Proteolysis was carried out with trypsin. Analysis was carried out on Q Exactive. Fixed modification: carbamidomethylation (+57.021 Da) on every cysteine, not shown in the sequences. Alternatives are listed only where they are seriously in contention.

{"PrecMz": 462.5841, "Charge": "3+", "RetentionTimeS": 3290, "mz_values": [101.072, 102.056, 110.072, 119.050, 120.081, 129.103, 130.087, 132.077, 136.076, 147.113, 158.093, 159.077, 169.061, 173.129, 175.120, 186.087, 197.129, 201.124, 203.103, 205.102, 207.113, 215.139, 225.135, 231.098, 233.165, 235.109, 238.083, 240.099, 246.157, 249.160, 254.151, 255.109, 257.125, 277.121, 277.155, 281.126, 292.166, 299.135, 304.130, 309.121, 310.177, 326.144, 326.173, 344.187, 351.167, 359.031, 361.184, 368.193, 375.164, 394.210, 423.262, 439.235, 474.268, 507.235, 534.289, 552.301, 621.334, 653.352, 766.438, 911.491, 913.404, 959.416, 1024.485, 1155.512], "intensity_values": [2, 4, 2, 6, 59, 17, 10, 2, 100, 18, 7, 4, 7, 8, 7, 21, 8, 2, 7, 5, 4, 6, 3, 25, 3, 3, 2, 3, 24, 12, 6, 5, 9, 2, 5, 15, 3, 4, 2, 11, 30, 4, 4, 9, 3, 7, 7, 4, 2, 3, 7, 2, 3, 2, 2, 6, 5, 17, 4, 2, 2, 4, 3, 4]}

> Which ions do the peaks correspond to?
Imm-E at 102.056 | y1-H2O at 129.103 | y1-NH3 at 130.087 | Imm-Y at 136.076 | y1 at 147.113 | a2 at 158.093 | int(AS) at 159.077 | b2-NH3 at 169.061 | int(SL-CO) at 173.129 | b2 at 186.087 | int(LT-H2O) at 197.129 | int(SL) at 201.124 | int(TE-CO) at 203.103 | int(LT) at 215.139 | int(TE) at 231.098 | b3-NH3 at 240.099 | int(LY-CO) at 249.160 | b3 at 257.125 | int(LY) at 277.155 | y2-H2O at 292.166 | y2 at 310.177 | b4-H2O at 326.144 | y3 at 423.262 | b5-H2O at 439.235 | y4-H2O at 534.289 | y4 at 552.301 | y5 at 653.352 | y6 at 766.438 | y7-H2O at 911.491

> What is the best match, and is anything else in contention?
ANASLYLTEIYK, probability 0.99

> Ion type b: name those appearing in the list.
b2 and b3.